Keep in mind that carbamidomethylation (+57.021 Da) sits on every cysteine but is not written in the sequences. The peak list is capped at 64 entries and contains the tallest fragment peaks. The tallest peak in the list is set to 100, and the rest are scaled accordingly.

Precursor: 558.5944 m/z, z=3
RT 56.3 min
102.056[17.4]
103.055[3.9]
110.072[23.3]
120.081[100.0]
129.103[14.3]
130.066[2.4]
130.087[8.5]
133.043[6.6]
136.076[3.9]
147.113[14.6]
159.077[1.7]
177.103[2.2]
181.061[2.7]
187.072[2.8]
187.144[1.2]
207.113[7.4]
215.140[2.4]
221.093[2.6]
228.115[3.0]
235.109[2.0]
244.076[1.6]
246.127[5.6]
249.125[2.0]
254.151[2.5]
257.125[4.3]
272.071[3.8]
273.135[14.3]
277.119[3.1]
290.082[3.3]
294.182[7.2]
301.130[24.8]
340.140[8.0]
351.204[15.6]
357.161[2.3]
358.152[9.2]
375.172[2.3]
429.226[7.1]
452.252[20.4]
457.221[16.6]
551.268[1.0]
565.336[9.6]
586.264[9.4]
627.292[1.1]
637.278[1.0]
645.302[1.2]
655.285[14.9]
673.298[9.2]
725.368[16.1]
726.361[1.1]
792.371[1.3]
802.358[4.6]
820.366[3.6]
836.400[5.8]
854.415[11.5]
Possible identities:
#1 HYGVESFECLTGFK | 0.99
PTMs: only the fixed ones | Mass error: +3.5 ppm | Matched intensity: 92%
Assigned peaks: 102.056 (imm(E)) | 110.072 (imm(H)) | 120.081 (imm(F)) | 129.103 (y1-H2O) | 130.087 (y1-NH3) | 133.043 (imm(C(cam))) | 136.076 (imm(Y)) | 147.113 (y1) | 159.077 (int. TG) | 187.144 (int. LT-CO) | 207.113 (int. SF-CO) | 215.140 (int. LT) | 221.093 (int. YG) | 235.109 (int. SF) | 249.125 (int. FE-CO) | 272.071 (int. EC-H2O) | 273.135 (a2) | 277.119 (int. FE) | 290.082 (int. EC) | 294.182 (y2) | 301.130 (b2) | 340.140 (b3-H2O) | 351.204 (y3) | 357.161 (int. CLT-H2O) | 358.152 (b3) | 375.172 (int. CLT) | 429.226 (a4) | 452.252 (y4) | 457.221 (b4) | 565.336 (y5) | 586.264 (b5) | 645.302 (a6) | 655.285 (b6-H2O) | 673.298 (b6) | 725.368 (y6) | 792.371 (a7) | 802.358 (b7-H2O) | 820.366 (b7) | 836.400 (y7-H2O) | 854.415 (y7)

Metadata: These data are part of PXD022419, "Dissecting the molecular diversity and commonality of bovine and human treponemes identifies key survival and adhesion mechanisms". Experimental condition: material: cell pellet. Proteins were cut into peptides with trypsin. Instrument used: Q Exactive.